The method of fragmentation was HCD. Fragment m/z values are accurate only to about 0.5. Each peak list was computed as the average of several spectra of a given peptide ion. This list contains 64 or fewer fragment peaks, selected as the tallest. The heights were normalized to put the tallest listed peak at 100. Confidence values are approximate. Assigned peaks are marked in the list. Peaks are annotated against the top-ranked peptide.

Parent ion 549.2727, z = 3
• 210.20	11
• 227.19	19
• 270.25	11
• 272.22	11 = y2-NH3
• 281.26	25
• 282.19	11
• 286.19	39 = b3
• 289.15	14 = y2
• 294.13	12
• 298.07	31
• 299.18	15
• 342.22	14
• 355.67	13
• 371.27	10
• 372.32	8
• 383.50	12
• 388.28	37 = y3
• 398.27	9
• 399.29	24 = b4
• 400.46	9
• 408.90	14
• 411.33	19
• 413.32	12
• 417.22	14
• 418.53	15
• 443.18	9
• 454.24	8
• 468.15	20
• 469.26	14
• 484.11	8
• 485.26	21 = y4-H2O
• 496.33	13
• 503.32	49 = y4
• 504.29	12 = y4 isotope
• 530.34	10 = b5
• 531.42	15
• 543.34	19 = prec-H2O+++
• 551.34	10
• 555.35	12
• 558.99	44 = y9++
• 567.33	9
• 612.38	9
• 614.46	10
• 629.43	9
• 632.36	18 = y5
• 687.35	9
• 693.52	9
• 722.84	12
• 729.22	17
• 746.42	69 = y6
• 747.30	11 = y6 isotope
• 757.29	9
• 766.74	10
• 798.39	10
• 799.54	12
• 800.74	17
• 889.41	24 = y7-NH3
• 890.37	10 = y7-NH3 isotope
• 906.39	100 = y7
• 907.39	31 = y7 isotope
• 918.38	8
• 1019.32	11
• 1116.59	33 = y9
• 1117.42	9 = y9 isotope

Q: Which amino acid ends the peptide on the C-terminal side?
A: The residue is arginine (R).

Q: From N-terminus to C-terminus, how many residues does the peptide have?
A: Its length is 14 residues.

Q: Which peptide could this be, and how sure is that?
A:
#1 TALIMPIC(cam)NEDVNR: high